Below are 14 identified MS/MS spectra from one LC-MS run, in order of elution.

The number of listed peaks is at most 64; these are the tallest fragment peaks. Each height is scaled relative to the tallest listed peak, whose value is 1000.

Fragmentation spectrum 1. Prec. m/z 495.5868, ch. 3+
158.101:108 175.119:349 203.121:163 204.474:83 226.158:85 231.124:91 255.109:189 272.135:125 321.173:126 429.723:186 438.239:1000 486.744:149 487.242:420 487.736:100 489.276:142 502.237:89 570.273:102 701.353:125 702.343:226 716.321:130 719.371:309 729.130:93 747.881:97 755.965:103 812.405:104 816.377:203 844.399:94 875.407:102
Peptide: RDSELDKHLESR (0.90)
PTMs: none
Matched intensity: 18%
Organism: Mus musculus
Assigned peaks:
- 175.12: y1
- 255.11: b2-NH3
- 272.14: b2
- 321.17: y5²⁺
- 716.32: b6

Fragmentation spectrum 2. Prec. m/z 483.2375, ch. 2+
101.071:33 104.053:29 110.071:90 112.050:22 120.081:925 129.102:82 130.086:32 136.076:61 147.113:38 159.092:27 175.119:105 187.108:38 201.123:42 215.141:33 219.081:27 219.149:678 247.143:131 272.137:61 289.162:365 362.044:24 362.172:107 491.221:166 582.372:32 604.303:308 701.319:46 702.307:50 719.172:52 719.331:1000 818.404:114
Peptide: FVDLSDNR (0.99)
PTMs: none
Matched intensity: 87%
Organism: Mus musculus
Assigned peaks:
- 120.08: imm. F
- 175.12: y1
- 201.12: int LS
- 219.15: a2
- 247.14: b2
- 272.14: y2-NH3
- 289.16: y2
- 362.17: b3
- 491.22: y4
- 604.30: y5
- 701.32: y6-H2O
- 702.31: y6-NH3
- 719.33: y6
- 818.40: y7

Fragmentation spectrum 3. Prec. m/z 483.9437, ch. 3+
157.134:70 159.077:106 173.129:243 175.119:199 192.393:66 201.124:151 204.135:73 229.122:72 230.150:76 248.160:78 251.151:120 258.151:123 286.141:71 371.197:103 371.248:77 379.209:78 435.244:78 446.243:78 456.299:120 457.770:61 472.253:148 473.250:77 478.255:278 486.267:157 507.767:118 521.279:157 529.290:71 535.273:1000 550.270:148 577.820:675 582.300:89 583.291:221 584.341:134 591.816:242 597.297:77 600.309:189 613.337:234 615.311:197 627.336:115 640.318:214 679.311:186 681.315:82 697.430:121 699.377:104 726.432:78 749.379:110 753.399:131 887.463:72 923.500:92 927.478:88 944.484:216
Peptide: KGEVLGLLGHNGAGK (0.90)
PTMs: none
Matched intensity: 14%
Organism: Mus musculus
Assigned peaks:
- 204.14: y2
- 446.24: y5
- 583.29: y6
- 584.34: b6
- 640.32: y7
- 697.43: b7
- 753.40: y8
- 923.50: y10

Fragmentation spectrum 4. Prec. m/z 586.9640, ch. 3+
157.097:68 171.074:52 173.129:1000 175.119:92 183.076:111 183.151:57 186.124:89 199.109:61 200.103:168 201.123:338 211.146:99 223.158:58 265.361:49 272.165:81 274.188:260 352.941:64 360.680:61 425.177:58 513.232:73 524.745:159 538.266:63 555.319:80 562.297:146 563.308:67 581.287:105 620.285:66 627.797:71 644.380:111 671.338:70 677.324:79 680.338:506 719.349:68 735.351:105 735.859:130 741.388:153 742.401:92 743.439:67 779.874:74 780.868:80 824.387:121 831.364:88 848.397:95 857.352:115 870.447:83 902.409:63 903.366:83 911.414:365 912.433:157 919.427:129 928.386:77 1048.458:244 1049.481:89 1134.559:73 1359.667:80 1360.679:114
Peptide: SIAQPTLHSFDTAQSR (0.99)
PTMs: none
Matched intensity: 53%
Organism: Mus musculus
Assigned peaks:
- 173.13: a2
- 175.12: y1
- 199.11: int PT
- 200.10: int AQ
- 201.12: b2
- 272.17: b3
- 524.75: y9²⁺
- 562.30: y5
- 581.29: y10²⁺
- 671.34: y12-H2O²⁺
- 677.32: y6
- 680.34: y12²⁺
- 735.35: y13-H2O²⁺
- 735.86: y13-NH3²⁺
- 779.87: y14²⁺
- 824.39: y7
- 911.41: y8
- 1359.67: y12
- 1360.68: y12 13C

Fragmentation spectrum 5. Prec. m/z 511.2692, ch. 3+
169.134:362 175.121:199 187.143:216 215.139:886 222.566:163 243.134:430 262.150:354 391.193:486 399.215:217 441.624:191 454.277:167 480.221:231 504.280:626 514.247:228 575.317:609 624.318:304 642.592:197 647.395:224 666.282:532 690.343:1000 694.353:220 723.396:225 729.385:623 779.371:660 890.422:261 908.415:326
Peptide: KTLQEEIDALESR (0.99)
PTMs: none
Matched intensity: 39%
Organism: Mus musculus
Assigned peaks:
- 175.12: y1
- 262.15: y2
- 391.19: y3
- 504.28: y4
- 575.32: y5
- 690.34: y6
- 729.39: b6

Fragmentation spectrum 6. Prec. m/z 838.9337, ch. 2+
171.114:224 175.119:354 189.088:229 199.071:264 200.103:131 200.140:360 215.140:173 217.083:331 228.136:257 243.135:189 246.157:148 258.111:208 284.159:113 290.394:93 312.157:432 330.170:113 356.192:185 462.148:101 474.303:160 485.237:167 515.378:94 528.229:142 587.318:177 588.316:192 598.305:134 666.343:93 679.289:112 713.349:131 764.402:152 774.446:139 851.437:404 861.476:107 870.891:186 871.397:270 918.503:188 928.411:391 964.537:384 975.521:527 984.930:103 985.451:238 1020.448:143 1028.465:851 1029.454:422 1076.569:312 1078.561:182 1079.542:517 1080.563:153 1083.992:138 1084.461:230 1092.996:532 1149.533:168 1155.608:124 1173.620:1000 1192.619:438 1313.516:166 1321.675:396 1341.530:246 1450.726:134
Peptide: NLQELDLSQNYLAR (0.99)
PTMs: none
Matched intensity: 28%
Organism: Mus musculus
Assigned peaks:
- 175.12: y1
- 200.14: a2
- 228.14: b2
- 246.16: y2
- 356.19: b3
- 485.24: b4
- 588.32: y10-NH3²⁺
- 713.35: b6
- 764.40: y6
- 851.44: y7
- 964.54: y8
- 1079.54: y9
- 1192.62: y10
- 1321.68: y11

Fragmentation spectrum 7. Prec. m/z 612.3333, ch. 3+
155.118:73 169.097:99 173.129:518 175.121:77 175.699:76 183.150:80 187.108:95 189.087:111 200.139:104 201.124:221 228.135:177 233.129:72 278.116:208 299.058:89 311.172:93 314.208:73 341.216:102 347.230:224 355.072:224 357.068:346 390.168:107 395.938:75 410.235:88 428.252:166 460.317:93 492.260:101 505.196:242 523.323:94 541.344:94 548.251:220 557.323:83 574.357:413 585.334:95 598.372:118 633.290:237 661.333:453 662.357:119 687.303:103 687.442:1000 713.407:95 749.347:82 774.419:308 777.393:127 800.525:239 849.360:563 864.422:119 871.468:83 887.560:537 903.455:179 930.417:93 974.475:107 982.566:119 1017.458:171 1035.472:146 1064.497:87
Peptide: TDKPYEDVSIINITVK (0.90)
PTMs: none
Matched intensity: 43%
Organism: Mus musculus
Assigned peaks:
- 189.09: a2
- 314.21: int SII
- 341.22: int IIN
- 347.23: y3
- 390.17: int PYE
- 428.25: int SIIN
- 460.32: y4
- 505.20: int PYED
- 574.36: y5
- 687.44: y6
- 800.53: y7
- 849.36: b7
- 887.56: y8
- 930.42: b8-H2O
- 1017.46: b9-H2O
- 1035.47: b9
Likely interfering peptide: RFDEILEASDGIM(ox)VAR, 3+, precursor 613.31. Ions: y1 175.12, y4 492.26, b4 548.25, b5 661.33, b6 774.42, y7 777.39, y8 864.42, b7 903.46

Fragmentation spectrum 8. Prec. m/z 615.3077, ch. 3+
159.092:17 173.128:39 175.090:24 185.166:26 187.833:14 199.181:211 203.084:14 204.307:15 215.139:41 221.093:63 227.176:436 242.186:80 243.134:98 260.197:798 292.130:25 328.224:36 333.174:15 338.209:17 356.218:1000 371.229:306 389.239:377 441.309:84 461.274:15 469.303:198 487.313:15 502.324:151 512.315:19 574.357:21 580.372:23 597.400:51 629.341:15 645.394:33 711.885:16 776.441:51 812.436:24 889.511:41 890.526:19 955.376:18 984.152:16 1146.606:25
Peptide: YGAMFQEQLMALKGEK (0.90)
PTMs: none
Matched intensity: 6%
Organism: Mus musculus
Assigned peaks:
- 203.08: b2-H2O
- 221.09: b2
- 292.13: b3
- 333.17: y3
- 461.27: y4
- 574.36: y5
- 645.39: y6
- 776.44: y7
- 889.51: y8

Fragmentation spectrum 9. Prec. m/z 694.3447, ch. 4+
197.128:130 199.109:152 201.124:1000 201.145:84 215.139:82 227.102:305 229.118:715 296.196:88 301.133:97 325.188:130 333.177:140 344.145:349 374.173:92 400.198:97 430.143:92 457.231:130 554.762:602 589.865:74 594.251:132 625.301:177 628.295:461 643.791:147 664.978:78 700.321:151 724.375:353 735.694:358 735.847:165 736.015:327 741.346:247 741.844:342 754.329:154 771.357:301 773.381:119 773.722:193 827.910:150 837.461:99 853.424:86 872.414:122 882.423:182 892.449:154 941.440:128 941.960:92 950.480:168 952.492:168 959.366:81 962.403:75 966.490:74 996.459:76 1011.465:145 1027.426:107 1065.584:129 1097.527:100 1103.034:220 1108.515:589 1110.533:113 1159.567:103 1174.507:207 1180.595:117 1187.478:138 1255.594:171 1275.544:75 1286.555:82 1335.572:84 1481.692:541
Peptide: LDLDLPVQHYVPEFPEKEYEGEK (0.99)
PTMs: none
Matched intensity: 66%
Organism: Mus musculus
Assigned peaks:
- 197.13: int PV
- 199.11: int PE-CO
- 201.12: a2
- 227.10: int PE
- 229.12: b2
- 301.13: int HY
- 325.19: int PVQ
- 333.18: y3
- 344.15: int DLD
- 374.17: int PEF
- 400.20: int HYV
- 457.23: b4
- 554.76: y9²⁺
- 628.30: y10²⁺
- 724.38: int PVQHYV
- 735.69: y18³⁺
- 741.35: y12²⁺
- 741.84: y12²⁺ 13C
- 754.33: y6
- 773.38: y19³⁺
- 773.72: y19³⁺ 13C
- 872.41: y14²⁺
- 882.42: y7
- 996.46: y16-NH3²⁺
- 1011.47: y8
- 1103.03: y18²⁺
- 1108.52: y9
- 1159.57: y19²⁺
- 1255.59: y10
- 1481.69: y12

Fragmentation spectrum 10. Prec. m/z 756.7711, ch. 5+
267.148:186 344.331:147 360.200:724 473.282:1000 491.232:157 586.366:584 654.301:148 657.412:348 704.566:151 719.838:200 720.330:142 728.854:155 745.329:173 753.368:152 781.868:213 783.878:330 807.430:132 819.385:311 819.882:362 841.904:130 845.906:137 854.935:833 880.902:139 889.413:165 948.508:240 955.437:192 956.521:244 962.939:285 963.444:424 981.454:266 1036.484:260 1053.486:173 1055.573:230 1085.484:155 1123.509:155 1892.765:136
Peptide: FFSDKETFHDIAQAASEFPGAQHYVGGNAALIGQR (0.90)
PTMs: none
Matched intensity: 68%
Organism: Mus musculus
Assigned peaks:
- 267.15: a2
- 360.20: y3
- 473.28: y4
- 586.37: y5
- 654.30: int PGAQHY
- 657.41: y6
- 719.84: b12²⁺
- 753.37: precursor-NH3⁵⁺
- 783.88: b13²⁺
- 819.39: b14²⁺
- 819.88: b14²⁺ 13C
- 845.91: b15-H2O²⁺
- 854.94: y17²⁺
- 889.41: b16-H2O²⁺
- 956.52: y10
- 962.94: b17²⁺
- 963.44: b17²⁺ 13C
- 1036.48: b18²⁺

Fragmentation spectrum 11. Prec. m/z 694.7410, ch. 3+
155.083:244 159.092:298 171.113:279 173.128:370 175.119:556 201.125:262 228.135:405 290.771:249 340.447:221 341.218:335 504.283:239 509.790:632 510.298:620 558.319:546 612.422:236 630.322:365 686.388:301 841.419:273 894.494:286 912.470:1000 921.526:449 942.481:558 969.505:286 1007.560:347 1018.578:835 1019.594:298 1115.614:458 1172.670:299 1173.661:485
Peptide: AVGLLLETLGPPPTGLHLQR (0.90)
PTMs: none
Matched intensity: 36%
Organism: Mus musculus
Assigned peaks:
- 155.08: int GP
- 171.11: b2
- 175.12: y1
- 228.14: b3
- 341.22: b4
- 509.79: y9²⁺
- 558.32: y10²⁺
- 921.53: y8
- 1018.58: y9

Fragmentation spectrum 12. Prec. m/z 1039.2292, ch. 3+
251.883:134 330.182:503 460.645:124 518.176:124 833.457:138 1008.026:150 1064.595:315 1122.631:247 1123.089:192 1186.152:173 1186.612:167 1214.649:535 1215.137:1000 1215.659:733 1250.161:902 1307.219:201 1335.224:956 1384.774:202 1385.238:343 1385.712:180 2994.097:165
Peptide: FSLVGIAGQDLNEGNRTLTLALVWQLMR (0.90)
PTMs: none
Matched intensity: 60%
Organism: Mus musculus
Assigned peaks:
- 330.18: b3-H2O
- 1008.03: y17²⁺
- 1064.60: y18²⁺
- 1186.15: y20²⁺
- 1214.65: y21²⁺
- 1215.66: b12
- 1250.16: y22²⁺
- 1335.22: y24²⁺
- 1384.77: y25²⁺

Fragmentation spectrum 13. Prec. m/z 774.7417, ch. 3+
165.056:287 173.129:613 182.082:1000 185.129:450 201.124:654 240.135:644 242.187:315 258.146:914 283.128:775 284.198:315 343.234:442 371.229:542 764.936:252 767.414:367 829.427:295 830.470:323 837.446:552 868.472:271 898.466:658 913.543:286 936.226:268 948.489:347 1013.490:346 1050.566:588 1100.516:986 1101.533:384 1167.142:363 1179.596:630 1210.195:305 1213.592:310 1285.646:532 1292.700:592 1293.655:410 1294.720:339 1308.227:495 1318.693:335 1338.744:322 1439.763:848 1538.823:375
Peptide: LAGGDLVGLLEALSDMGLHEGVR (0.90)
PTMs: none
Matched intensity: 17%
Organism: Mus musculus
Assigned peaks:
- 185.13: b2
- 767.41: y7
- 898.47: y8
- 1013.49: y9
- 1100.52: y10
- 1213.59: y11

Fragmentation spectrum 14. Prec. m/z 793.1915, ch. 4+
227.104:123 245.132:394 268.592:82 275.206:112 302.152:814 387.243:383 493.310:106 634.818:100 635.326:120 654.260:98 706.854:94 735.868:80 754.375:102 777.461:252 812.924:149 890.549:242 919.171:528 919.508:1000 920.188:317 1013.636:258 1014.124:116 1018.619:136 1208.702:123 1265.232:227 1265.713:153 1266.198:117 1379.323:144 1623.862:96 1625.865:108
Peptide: IMGIPEDEQMGLLRVISGVLQLGNIAFKK (0.90)
PTMs: none
Matched intensity: 64%
Organism: Mus musculus
Assigned peaks:
- 227.10: int PE
- 245.13: b2
- 275.21: y2
- 302.15: b3
- 493.31: y4
- 777.46: y7
- 890.55: y8
- 919.17: y25³⁺
- 919.51: y25³⁺ 13C
- 1013.64: y19²⁺
- 1018.62: y9
- 1265.23: y23²⁺

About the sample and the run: The sample under study is from Mus musculus. Proteins were digested with trypsin. The peptide ions were fragmented by HCD; the mass spectrometer was Orbitrap Exploris 480.